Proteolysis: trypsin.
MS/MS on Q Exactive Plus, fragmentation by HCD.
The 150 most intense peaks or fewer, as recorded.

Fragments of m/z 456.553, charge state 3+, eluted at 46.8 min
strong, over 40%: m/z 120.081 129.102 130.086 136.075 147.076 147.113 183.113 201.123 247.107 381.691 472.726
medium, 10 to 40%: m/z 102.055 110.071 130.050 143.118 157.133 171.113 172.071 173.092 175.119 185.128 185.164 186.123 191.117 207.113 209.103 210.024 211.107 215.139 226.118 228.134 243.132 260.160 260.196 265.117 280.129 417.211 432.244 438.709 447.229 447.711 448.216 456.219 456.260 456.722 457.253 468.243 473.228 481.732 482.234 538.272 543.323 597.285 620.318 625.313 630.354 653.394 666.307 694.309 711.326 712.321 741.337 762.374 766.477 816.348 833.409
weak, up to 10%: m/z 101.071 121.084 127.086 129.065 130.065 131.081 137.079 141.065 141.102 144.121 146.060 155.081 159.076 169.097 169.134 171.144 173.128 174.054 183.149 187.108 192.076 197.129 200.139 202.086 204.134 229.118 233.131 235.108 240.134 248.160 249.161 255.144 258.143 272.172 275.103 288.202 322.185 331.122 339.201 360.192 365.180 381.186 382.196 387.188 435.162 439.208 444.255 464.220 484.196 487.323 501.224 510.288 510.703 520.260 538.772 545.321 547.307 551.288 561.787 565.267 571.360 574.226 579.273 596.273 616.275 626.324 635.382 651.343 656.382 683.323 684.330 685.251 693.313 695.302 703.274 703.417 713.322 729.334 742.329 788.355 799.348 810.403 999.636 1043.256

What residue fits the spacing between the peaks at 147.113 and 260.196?
Observed 113.083, residue mass 113.084, matched to leucine or isoleucine (L/I).

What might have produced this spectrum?
EYLEAHDSYIK - 0.99

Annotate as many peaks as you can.
147.113,y1
260.196,y2
510.288,y4
625.313,y5
762.374,y6
381.691,y6^2+
833.409,y7
417.211,y7^2+
481.732,y8^2+
538.272,y9^2+
129.102,y1-H2O
130.086,y1-NH3
472.726,y8-H2O^2+
275.103,b2-H2O
102.055,a1
265.117,a2
110.071,Imm-H
136.075,Imm-Y
137.079,Imm-Y isotope
382.196,y6^2+ isotope
473.228,y8-H2O^2+ isotope
482.234,y8^2+ isotope
538.772,y9^2+ isotope

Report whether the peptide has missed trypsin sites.
Count: 0.